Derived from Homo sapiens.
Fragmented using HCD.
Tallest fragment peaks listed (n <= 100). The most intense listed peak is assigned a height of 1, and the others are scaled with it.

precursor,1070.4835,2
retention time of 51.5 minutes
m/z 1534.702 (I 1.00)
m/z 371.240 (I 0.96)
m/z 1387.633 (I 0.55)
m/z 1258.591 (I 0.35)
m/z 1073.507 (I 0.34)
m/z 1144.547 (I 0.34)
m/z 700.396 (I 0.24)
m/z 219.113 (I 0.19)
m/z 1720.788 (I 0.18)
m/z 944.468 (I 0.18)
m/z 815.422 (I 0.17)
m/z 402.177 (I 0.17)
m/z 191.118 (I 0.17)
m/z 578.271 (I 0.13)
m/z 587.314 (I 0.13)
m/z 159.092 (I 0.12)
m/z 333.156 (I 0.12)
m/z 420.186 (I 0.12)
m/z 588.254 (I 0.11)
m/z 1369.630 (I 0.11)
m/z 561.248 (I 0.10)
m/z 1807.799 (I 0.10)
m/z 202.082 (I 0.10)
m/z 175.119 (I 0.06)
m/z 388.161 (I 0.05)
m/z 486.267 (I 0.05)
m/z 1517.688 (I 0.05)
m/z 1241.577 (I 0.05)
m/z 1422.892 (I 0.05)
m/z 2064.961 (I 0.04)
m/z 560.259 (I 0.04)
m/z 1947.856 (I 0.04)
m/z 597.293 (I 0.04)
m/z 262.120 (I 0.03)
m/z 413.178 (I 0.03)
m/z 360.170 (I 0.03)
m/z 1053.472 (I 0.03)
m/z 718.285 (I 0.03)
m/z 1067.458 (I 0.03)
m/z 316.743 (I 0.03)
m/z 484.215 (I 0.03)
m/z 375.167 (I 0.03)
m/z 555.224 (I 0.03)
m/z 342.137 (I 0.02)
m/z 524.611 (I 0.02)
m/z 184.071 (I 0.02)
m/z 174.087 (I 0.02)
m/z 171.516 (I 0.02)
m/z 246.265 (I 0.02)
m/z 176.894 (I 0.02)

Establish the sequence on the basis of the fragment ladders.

The precursor ion (m/z 1070.4835, charge 2+) has a neutral mass of 2138.952 Da.

Series: y; read from: C-terminus; start: water plus a proton (19.018):
y1 175.119: +156.101 = R
y3 371.240: +196.121 = tentatively P + V, order unknown
y4 486.267: +115.027 = D
y5 587.314: +101.047 = T
y6 700.396: +113.082 = L/I
y7 815.422: +115.026 = D
y8 944.468: +129.046 = E
y9 1073.507: +129.039 = E
y10 1144.547: +71.040 = A
y11 1258.591: +114.044 = N
y12 1387.633: +129.042 = E
y13 1534.702: +147.069 = F
y14 1720.788: +186.086 = W
Subtracting the last y ion from MH+: 419.17 = a gap (residues unknown)

b-ion series, N-terminus onward, starting at 1.007 (a proton):
b2 219.113: +218.106 = tentatively A + F, order unknown
b3 333.156: +114.043 = N
b4 420.186: +87.030 = S
b 1067.458: +647.272 = a gap (residues unknown)

These singly charged ions give only part of the sequence: <218.106>NSWFENAEEDLTD<196.121>R. Read L as L or I.

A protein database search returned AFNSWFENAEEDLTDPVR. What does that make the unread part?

218.106 Da is AF, whose residues add up to 218.106.
196.121 Da is PV, whose residues add up to 196.121.
Peptide mass: 2138.955 Da (calculated).

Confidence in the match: very high
Ion assignments: 159.09 is W immonium, 174.09 is int. NS-CO, 175.12 is y1, 184.07 is int. NS-H2O, 191.12 is a2, 202.08 is int. NS, 219.11 is b2, 262.12 is int. FN, 333.16 is b3, 371.24 is y3, 388.16 is int. NSW, 402.18 is b4-H2O, 420.19 is b4, 486.27 is y4, 587.31 is y5, 588.25 is b5-H2O, 700.40 is y6, 815.42 is y7, 944.47 is y8, 1067.46 is b9, 1073.51 is y9, 1144.55 is y10, 1258.59 is y11, 1369.63 is y12-H2O, 1387.63 is y12, 1517.69 is y13-NH3, 1534.70 is y13, 1720.79 is y14, 1807.80 is y15, 1947.86 is b17-H2O